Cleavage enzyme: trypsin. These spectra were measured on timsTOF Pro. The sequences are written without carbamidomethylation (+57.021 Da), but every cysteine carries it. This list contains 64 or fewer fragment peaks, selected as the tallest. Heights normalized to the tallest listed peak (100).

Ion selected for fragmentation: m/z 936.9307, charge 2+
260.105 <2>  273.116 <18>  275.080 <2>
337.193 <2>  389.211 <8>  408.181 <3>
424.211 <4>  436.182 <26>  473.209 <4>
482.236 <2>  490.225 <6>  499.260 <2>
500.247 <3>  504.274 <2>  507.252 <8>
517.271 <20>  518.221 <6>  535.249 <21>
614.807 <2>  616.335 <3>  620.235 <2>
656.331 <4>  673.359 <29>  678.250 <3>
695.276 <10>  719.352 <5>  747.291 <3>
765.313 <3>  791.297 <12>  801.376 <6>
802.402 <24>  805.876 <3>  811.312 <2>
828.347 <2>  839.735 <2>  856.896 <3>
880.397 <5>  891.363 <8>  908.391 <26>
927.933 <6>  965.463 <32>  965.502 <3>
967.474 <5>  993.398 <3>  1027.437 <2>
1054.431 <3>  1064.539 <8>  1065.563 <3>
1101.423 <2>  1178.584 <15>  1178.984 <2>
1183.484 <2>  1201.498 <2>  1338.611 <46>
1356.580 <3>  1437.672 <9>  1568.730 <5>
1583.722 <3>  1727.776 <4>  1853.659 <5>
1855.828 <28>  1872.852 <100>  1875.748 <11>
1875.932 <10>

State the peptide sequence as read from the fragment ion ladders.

The neutral mass is 1871.847 Da for the 2+ precursor at m/z 936.9307.

y series, C-terminal end first, starting from the mass of water plus a proton (19.018):
y(n) 389.211: +370.193 = a gap of unknown composition
y(n) 517.271: +128.060 = Q
y(n) 616.335: +99.064 = V
y(n) 673.359: +57.024 = G
y(n) 802.402: +129.043 = E
y(n) 965.463: +163.061 = Y
y(n) 1064.539: +99.076 = V
y(n) 1178.584: +114.045 = N
y(n) 1338.611: +160.027 = C(+57.02)
y(n) 1437.672: +99.061 = V
From the final y ion to the full peptide (MH+): 435.18 = a gap of unknown composition

Start at 1.007 (a proton) and follow the b series from the N-terminus:
b(n) 273.116: +272.109 = a gap of unknown composition
b(n) 436.182: +163.066 = Y
b(n) 535.249: +99.067 = V
b(n) 695.276: +160.027 = C(+57.02)
b(n) 908.391: +213.115 = a gap that may be G + R, or N + V (this step gives no order)
b(n) 1356.580: +448.189 = a gap of unknown composition

Putting the steps together: [272.109]YVCNVYEGVQ[370.193]. This is not a full sequence.

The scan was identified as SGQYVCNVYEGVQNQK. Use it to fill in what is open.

SGQ accounts for the 272.109 gap (calc. 272.112).
NQK accounts for the 370.193 gap (calc. 370.196).
Calculated mass 1871.847 Da; observed 1871.847 Da.

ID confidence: 0.99
Identified fragments: 1872.85: precursor | 1338.61: y11 | 965.46: y8 | 673.36: y6 | 436.18: b4 | 908.39: b8 | 802.40: y7 | 535.25: b5 | 517.27: y4 | 273.12: b3 | 1178.58: y10 | 695.28: b6 | 1437.67: y12 | 891.36: b8-NH3 | 1064.54: y9 | 507.25: a5 | 389.21: y3 | 518.22: b5-NH3 | 927.93: precursor-H2O 2+ | 880.40: a8 | 719.35: y12 2+ | 656.33: y6-NH3 | 1583.72: y13-NH3 | 500.25: y4-NH3 | 678.25: b6-NH3 | 616.34: y5 | 1054.43: b9-NH3 | 1356.58: b12 | 260.11: internal-VC | 1183.48: b10-NH3 | 499.26: y4-H2O | 275.08: internal-CN